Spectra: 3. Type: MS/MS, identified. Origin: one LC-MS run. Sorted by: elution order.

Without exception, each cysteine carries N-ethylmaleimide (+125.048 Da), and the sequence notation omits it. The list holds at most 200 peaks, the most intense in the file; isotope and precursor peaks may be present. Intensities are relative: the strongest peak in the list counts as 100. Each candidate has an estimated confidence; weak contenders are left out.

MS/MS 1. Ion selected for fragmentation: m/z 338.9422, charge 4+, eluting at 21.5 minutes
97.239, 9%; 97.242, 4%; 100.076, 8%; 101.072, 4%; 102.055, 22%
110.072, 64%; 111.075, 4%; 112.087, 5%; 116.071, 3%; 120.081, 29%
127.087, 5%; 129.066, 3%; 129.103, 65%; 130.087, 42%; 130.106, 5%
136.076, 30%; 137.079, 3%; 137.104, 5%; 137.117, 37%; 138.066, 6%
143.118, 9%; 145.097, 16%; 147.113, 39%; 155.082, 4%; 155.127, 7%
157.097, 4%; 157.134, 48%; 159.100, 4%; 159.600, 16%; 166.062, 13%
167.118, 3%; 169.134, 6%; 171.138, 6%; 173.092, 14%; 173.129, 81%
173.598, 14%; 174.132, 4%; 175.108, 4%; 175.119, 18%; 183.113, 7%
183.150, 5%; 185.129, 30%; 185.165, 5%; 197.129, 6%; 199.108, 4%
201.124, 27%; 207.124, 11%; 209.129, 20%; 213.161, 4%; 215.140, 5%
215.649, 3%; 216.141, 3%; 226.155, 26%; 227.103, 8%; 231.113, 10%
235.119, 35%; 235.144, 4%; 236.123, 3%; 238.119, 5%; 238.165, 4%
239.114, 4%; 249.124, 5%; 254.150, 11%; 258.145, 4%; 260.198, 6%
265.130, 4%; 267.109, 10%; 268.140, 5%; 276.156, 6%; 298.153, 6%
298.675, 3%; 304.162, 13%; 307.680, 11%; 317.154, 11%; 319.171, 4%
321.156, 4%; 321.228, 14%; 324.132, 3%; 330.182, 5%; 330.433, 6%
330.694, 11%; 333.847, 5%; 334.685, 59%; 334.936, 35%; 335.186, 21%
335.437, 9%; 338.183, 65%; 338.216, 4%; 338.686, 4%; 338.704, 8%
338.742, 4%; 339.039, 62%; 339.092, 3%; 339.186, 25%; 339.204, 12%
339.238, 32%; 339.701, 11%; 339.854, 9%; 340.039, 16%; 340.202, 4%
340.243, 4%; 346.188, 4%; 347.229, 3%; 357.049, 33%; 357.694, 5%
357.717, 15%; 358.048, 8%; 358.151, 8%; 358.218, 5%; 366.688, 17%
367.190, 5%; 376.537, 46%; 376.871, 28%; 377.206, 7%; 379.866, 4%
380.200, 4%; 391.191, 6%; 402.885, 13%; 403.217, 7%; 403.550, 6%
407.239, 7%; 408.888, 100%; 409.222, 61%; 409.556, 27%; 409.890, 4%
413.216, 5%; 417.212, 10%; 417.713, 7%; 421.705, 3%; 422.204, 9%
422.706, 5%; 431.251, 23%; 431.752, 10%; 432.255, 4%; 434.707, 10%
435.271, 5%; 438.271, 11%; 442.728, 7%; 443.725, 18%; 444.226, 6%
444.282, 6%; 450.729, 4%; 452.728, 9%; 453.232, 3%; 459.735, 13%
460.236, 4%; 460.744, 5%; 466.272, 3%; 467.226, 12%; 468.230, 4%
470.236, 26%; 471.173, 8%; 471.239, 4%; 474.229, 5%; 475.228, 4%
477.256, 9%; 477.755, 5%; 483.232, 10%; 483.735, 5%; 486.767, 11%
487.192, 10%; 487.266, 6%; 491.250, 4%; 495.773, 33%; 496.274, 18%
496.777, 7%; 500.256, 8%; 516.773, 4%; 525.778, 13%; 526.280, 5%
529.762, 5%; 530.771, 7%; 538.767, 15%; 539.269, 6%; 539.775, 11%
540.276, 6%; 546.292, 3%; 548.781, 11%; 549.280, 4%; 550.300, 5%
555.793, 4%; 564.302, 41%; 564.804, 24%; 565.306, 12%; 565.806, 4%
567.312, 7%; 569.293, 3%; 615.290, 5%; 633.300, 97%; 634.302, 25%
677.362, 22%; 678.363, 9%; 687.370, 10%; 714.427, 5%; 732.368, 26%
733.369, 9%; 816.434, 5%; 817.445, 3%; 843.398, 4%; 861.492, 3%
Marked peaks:
* 102.055 = E immonium
* 110.072 = H immonium
* 111.075 = H immonium iso1
* 112.087 = R-17 immonium
* 120.081 = F immonium
* 129.103 = y1-18
* 130.087 = y1-17
* 130.106 = y1-18 iso1
* 147.113 = y1
* 173.598 = b3-17(2+)
* 209.129 = b2-17
* 226.155 = b2
* 238.119 = b4-17(2+)
* 260.198 = y2
* 334.685 = p-17(4+)
* 334.936 = p-17(4+) iso1
* 335.186 = p-17(4+) iso2
* 335.437 = p-17(4+) iso3
* 346.188 = b3-17
* 347.229 = y3
* 357.717 = y6(2+)
* 358.218 = y6(2+) iso1
* 376.537 = y9(3+)
* 376.871 = y9(3+) iso1
* 377.206 = y9(3+) iso2
* 402.885 = b10(3+)
* 403.217 = b10(3+) iso1
* 403.550 = b10(3+) iso2
* 408.888 = y10(3+)
* 409.222 = y10(3+) iso1
* 409.556 = y10(3+) iso2
* 409.890 = y10(3+) iso3
* 431.251 = y7(2+)
* 431.752 = y7(2+) iso1
* 432.255 = y7(2+) iso2
* 444.282 = y4
* 486.767 = y8-18(2+)
* 487.266 = y8-18(2+) iso1
* 495.773 = y8(2+)
* 496.274 = y8(2+) iso1
* 496.777 = y8(2+) iso2
* 538.767 = b9-17(2+)
* 539.269 = b9-17(2+) iso1
* 555.793 = y9-17(2+)
* 564.302 = y9(2+)
* 564.804 = y9(2+) iso1
* 565.306 = y9(2+) iso2
* 565.806 = y9(2+) iso3
* 714.427 = y6
* 861.492 = y7
Top hit: KPHEFNRPSLK (secure)
Error: +2.7 ppm
Probably co-isolated: LATVYGHEK/3 at m/z 339.85, with b2 185.129, y2 276.156, y3 413.216, y4 470.236, y5 633.300, y6 732.368

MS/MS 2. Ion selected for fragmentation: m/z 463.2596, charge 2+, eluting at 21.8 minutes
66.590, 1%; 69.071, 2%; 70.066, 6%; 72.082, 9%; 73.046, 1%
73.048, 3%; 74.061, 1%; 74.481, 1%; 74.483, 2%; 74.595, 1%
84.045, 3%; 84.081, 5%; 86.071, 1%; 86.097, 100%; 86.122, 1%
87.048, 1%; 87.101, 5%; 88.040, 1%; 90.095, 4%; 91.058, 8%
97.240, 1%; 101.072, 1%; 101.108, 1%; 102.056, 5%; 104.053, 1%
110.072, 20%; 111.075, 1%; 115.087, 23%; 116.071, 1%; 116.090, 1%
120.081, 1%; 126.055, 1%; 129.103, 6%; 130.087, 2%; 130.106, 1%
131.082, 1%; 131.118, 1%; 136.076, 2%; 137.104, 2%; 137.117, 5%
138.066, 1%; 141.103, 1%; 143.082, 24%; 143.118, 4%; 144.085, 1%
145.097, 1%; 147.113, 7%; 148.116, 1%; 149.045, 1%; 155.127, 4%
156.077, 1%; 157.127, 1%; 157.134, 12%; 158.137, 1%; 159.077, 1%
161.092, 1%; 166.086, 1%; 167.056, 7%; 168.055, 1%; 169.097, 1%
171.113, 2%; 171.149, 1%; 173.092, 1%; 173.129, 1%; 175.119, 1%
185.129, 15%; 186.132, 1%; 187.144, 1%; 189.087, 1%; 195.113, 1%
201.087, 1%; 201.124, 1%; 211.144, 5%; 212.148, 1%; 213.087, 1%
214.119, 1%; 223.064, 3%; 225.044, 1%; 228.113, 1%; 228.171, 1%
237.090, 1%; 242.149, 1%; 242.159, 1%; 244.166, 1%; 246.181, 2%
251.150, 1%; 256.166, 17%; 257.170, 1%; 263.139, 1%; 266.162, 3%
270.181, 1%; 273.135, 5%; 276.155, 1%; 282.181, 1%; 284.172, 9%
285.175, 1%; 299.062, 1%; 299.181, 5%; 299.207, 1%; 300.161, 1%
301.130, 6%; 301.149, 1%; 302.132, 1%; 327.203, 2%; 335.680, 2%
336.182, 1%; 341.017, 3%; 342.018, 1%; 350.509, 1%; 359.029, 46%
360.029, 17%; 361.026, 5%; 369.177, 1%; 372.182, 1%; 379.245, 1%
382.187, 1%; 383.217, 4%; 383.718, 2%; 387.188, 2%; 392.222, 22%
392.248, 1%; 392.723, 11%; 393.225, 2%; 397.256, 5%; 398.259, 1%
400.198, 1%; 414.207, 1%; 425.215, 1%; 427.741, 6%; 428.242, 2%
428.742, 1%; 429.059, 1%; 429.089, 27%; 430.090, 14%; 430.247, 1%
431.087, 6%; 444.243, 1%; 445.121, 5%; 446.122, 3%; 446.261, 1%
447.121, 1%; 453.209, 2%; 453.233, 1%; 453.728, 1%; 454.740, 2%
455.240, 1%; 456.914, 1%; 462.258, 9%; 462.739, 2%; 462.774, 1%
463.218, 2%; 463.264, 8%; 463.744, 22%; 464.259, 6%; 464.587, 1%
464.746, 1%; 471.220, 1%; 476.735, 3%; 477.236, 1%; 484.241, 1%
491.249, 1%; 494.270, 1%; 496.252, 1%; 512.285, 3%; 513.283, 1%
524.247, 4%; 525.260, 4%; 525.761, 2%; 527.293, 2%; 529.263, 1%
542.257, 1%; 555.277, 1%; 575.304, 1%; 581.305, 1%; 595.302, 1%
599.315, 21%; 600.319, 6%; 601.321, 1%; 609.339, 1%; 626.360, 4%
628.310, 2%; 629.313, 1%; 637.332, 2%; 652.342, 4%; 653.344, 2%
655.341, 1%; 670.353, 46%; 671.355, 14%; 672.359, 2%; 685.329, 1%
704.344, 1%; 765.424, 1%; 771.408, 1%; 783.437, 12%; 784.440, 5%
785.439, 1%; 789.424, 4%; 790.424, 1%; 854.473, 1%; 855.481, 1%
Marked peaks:
* 84.081 = K-17 immonium
* 86.097 = L/I immonium
* 87.101 = L/I immonium iso1
* 88.040 = D immonium
* 101.108 = K immonium
* 110.072 = H immonium
* 111.075 = H immonium iso1
* 115.087 = a2
* 116.090 = a2 iso1
* 129.103 = y1-18
* 130.087 = y1-17
* 130.106 = y1-18 iso1
* 131.082 = internal AS-28
* 143.082 = b2
* 144.085 = b2 iso1
* 147.113 = y1
* 148.116 = y1 iso1
* 157.134 = internal AI-28
* 158.137 = internal AI-28 iso1
* 159.077 = internal AS
* 185.129 = internal AI
* 186.132 = internal AI iso1
* 228.171 = a3
* 251.150 = internal IH
* 256.166 = b3
* 257.170 = b3 iso1
* 266.162 = y2-18
* 284.172 = y2
* 285.175 = y2 iso1
* 299.207 = a4
* 300.161 = y5(2+)
* 327.203 = b4
* 335.680 = y6(2+)
* 336.182 = y6(2+) iso1
* 379.245 = y3-18
* 383.217 = y7-18(2+)
* 383.718 = y7-18(2+) iso1
* 387.188 = internal IASD
* 392.222 = y7(2+)
* 392.723 = y7(2+) iso1
* 393.225 = y7(2+) iso2
* 397.256 = y3
* 398.259 = y3 iso1
* 427.741 = y8(2+)
* 428.242 = y8(2+) iso1
* 428.742 = y8(2+) iso2
* 453.209 = internal SDIH
* 494.270 = y4-18
* 512.285 = y4
* 513.283 = y4 iso1
* 529.263 = b6
* 581.305 = y5-18
* 599.315 = y5
* 600.319 = y5 iso1
* 601.321 = y5 iso2
* 652.342 = y6-18
* 653.344 = y6-18 iso1
* 670.353 = y6
* 671.355 = y6 iso1
* 672.359 = y6 iso2
* 765.424 = y7-18
* 783.437 = y7
* 784.440 = y7 iso1
* 785.439 = y7 iso2
* 854.473 = y8
* 855.481 = y8 iso1
Top hit: AAIASDIHK (secure)
Error: +1.9 ppm

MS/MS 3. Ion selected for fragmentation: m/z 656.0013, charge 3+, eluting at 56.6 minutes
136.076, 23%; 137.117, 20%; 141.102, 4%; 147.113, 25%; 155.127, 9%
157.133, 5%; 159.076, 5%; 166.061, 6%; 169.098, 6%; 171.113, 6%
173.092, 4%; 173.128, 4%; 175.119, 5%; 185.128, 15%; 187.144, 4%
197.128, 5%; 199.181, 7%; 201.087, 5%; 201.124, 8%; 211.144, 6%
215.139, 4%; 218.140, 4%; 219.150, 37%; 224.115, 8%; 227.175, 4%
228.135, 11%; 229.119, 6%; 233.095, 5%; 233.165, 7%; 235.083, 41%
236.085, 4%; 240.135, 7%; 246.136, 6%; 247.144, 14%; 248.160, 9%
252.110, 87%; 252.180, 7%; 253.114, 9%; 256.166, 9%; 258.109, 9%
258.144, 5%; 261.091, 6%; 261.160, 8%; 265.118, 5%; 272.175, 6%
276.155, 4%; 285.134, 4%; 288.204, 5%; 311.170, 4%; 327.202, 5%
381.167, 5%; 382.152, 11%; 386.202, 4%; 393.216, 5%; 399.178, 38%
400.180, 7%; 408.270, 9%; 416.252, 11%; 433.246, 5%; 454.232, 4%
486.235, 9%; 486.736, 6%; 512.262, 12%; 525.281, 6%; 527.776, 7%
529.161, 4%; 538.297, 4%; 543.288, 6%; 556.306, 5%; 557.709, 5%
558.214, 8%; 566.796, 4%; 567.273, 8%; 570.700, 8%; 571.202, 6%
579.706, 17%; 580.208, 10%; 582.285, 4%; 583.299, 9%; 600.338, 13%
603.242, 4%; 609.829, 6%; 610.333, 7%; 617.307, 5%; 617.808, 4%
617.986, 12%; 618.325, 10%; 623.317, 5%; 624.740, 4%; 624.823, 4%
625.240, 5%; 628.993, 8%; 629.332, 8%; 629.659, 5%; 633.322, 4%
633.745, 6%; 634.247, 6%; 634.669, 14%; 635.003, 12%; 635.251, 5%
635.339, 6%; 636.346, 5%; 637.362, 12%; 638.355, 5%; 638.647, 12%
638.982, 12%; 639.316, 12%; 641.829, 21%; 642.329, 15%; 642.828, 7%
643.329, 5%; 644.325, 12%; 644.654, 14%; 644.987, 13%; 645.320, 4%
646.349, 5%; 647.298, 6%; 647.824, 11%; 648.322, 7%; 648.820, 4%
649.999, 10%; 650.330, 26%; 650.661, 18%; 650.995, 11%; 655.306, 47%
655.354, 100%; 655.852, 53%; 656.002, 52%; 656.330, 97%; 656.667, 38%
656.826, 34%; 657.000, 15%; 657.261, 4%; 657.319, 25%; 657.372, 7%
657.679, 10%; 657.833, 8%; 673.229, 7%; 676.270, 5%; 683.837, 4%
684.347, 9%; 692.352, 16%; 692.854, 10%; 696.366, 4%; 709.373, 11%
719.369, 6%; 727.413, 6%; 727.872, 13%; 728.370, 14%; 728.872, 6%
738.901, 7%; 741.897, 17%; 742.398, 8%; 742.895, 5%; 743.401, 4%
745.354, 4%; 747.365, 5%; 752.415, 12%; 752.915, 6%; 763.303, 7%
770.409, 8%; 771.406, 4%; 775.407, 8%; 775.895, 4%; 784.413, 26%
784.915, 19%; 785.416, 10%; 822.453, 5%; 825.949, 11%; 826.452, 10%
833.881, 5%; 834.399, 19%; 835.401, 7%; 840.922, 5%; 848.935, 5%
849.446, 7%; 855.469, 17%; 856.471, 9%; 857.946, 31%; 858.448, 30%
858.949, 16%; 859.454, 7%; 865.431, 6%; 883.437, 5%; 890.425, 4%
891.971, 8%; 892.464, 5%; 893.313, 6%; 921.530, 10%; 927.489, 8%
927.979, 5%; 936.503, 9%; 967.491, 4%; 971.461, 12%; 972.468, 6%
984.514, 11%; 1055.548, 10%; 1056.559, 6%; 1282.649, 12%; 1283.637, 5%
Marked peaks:
* 141.102 = internal PA-28
* 147.113 = y1
* 157.133 = internal LA-28
* 169.098 = internal PA
* 173.092 = internal AT
* 185.128 = internal LA
* 187.144 = internal TL-28
* 197.128 = internal TL-18
* 215.139 = internal TL
* 224.115 = a2
* 233.165 = internal FL-28
* 235.083 = b2-17
* 236.085 = b2-17 iso1
* 248.160 = y2
* 252.110 = b2
* 253.114 = b2 iso1
* 261.160 = internal FL
* 285.134 = internal HF
* 381.167 = b3-18
* 382.152 = b3-17
* 399.178 = b3
* 400.180 = b3 iso1
* 416.252 = y4
* 433.246 = internal FLAT
* 454.232 = internal PSPAT
* 486.235 = y9(2+)
* 486.736 = y9(2+) iso1
* 512.262 = b4
* 566.796 = b10(2+)
* 583.299 = b5
* 600.338 = y6
* 609.829 = y12-64(2+)
* 610.333 = y12-64(2+) iso1
* 617.986 = y17(3+)
* 618.325 = y17(3+) iso1
* 634.669 = p-64(3+)
* 635.003 = p-64(3+) iso1
* 635.339 = p-64(3+) iso2
* 641.829 = y12(2+)
* 642.329 = y12(2+) iso1
* 642.828 = y12(2+) iso2
* 643.329 = y12(2+) iso3
* 649.999 = p-18(3+)
* 650.330 = p-17(3+)
* 650.661 = p-17(3+) iso1
* 650.995 = p-17(3+) iso2
* 656.002 = p(3+)
* 656.330 = p(3+) iso1
* 656.667 = p(3+) iso2
* 657.000 = p(3+) iso3
* 683.837 = b12(2+)
* 684.347 = b6
* 692.352 = y13(2+)
* 692.854 = y13(2+) iso1
* 727.872 = y14(2+)
* 728.370 = y14(2+) iso1
* 728.872 = y14(2+) iso2
* 747.365 = y7
* 752.415 = y15-64(2+)
* 752.915 = y15-64(2+) iso1
* 770.409 = y8-64
* 771.406 = y8-64 iso1
* 775.407 = y15-18(2+)
* 775.895 = y15-17(2+)
* 784.413 = y15(2+)
* 784.915 = y15(2+) iso1
* 785.416 = y15(2+) iso2
* 825.949 = y16-64(2+)
* 826.452 = y16-64(2+) iso1
* 834.399 = y8
* 835.401 = y8 iso1
* 848.935 = y16-18(2+)
* 857.946 = y16(2+)
* 858.448 = y16(2+) iso1
* 858.949 = y16(2+) iso2
* 859.454 = y16(2+) iso3
* 971.461 = y9
* 972.468 = y9 iso1
* 1282.649 = y12
Top hit: NHFLATPTLHSM(ox)PSPATK (secure)
Error: +2.2 ppm

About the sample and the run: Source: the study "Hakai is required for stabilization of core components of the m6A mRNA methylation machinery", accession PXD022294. In terms of species, the sample is from Drosophila melanogaster. Recorded for this sample: strain: S2R+; material: cells; silac mix: Hakai knockdown (heavy) vs lacZ control knockdown (light), forward. The peptides come from proteins digested with trypsin. Instrument: Q Exactive Plus; fragmentation: HCD.